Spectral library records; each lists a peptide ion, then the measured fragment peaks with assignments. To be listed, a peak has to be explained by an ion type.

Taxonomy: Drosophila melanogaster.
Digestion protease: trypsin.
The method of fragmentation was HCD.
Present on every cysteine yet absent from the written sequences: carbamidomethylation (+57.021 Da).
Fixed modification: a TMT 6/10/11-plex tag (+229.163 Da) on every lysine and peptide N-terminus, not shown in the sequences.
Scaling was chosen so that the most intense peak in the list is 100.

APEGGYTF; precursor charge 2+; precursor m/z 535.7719
• (102.055 | 6) (Imm-E)
• (120.081 | 69) (Imm-F)
• (136.076 | 100) (Imm-Y)
• (166.086 | 44) (y_1)
• (199.108 | 9) (PE-CO internal)
• (227.103 | 9) (PE internal)
• (230.170 | 62) (whole tag)
• (249.123 | 4) (y_2-H2O)
• (267.134 | 9) (y_2)
• (273.212 | 31) (a_1)
• (284.124 | 5) (PEG internal)
• (301.207 | 71) (b_1)
• (341.146 | 7) (PEGG internal)
• (499.308 | 7) (a_3)
• (527.303 | 19) (b_3)
• (556.329 | 3) (a_4)
• (584.324 | 25) (b_4)
• (613.351 | 20) (a_5)
• (641.346 | 45) (b_5)
Reliability: confident, 99%

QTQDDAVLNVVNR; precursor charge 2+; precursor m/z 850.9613
• (175.119 | 50) (y_1)
• (230.170 | 100) (whole tag)
• (272.135 | 36) (y_2-NH3)
• (327.203 | 18) (VLN internal)
• (330.233 | 41) (a_1)
• (358.228 | 18) (b_1)
• (487.300 | 19) (y_4)
• (817.391 | 32) (b_5)
• (884.531 | 32) (y_8)
• (888.428 | 76) (b_6)
• (987.494 | 23) (b_7)
• (999.557 | 24) (y_9)
Reliability: confident, 99%

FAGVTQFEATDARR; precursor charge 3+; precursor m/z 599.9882
• (112.087 | 13) (Imm-R-NH3)
• (120.081 | 100) (Imm-F)
• (158.093 | 10) (y_1-NH3)
• (175.119 | 75) (y_1)
• (201.633 | 30) (y_3++)
• (230.114 | 11) (TQ internal)
• (230.170 | 42) (whole tag)
• (345.187 | 9) (y_6++)
• (349.244 | 8) (a_1)
• (377.239 | 15) (b_1)
• (385.232 | 14) (y_3-NH3)
• (402.258 | 8) (y_3)
• (448.277 | 18) (b_2)
• (500.259 | 7) (y_4-NH3)
• (505.299 | 77) (b_3)
• (576.372 | 25) (a_4)
• (604.368 | 58) (b_4)
• (672.344 | 13) (y_6-NH3)
• (687.405 | 16) (b_5-H2O)
• (705.415 | 27) (b_5)
• (801.386 | 12) (y_7-NH3)
• (833.474 | 21) (b_6)
• (948.456 | 8) (y_8-NH3)
Reliability: confident, 99%